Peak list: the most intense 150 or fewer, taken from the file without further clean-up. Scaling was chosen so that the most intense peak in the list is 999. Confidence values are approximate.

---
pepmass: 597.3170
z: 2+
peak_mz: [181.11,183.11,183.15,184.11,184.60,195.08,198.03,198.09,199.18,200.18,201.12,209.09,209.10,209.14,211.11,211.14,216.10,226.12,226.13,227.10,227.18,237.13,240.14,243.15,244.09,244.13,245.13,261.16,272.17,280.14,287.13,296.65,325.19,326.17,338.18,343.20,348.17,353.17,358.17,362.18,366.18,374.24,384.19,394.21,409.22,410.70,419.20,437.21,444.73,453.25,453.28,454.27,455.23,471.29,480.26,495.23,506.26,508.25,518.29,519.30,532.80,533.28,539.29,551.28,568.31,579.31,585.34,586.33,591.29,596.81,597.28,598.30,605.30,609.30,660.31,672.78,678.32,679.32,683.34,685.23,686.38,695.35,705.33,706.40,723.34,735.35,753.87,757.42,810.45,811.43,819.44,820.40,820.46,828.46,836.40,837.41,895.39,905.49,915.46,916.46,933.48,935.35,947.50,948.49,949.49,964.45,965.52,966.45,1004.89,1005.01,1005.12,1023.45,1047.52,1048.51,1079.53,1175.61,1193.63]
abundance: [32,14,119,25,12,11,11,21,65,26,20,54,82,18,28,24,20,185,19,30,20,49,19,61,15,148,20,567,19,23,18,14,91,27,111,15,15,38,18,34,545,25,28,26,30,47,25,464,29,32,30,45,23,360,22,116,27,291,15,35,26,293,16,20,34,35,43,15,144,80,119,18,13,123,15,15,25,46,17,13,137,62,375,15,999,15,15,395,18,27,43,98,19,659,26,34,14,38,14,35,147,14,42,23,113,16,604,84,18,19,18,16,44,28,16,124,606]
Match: [+42.0106]-SVHAATNPINK
Confidence: very strong
Molecular formula: C51H84N16O17 | Theoretical neutral mass: 1192.6200 Da | Protein match: Multifunctional tryptophan biosynthesis protein (TRP3, P00937) | Location: 2-12
What each peak is: {"723.34": "b7", "828.46": "y8", "1193.63": "precursor", "965.52": "y9", "261.16": "y2", "366.18": "b3", "437.21": "b4", "757.42": "y7", "705.33": "b7-18", "471.29": "y4", "508.25": "b5", "244.13": "y2-17", "933.48": "b9", "591.29": "b6-18", "686.38": "y6", "609.30": "b6", "183.15": "int(PI-28)", "338.18": "a3", "820.40": "b8", "325.19": "int(NPI)", "209.10": "int(HA)", "695.35": "a7", "243.15": "y2-18", "237.13": "int(VH)", "410.70": "b8^2", "454.27": "y4-17", "1047.52": "b10", "585.34": "y5", "947.50": "y9-18", "905.49": "a9", "353.17": "b7-18^2", "916.46": "b9-17", "362.18": "b7^2", "568.31": "y5-17", "181.11": "int(HA-28)", "453.28": "y4-18", "409.22": "a4", "384.19": "int(ATNP)", "211.11": "b2-18", "811.43": "y8-17", "532.80": "y10^2", "419.20": "b4-18", "374.24": "y3", "211.14": "int(PI)", "948.49": "y9-17", "280.14": "int(HAA)", "480.26": "a5", "198.09": "int(TN-18)", "201.12": "a2", "245.13": "y2-17 iso1", "216.10": "int(TN)", "209.14": "int(VH-28)", "810.45": "y8-18", "287.13": "int(ATN)", "358.17": "int(AATN)", "348.17": "b3-18"}

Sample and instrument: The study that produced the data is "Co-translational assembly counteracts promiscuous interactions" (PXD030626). The sample analysed here came from Saccharomyces cerevisiae. Recorded for this sample: material: affinity pull-down eluate. The proteins had been digested by trypsin. MS instrument: Orbitrap Fusion Lumos. Peaks come from MaxQuant's processed lists, in which most multiply charged fragments are given as 1+.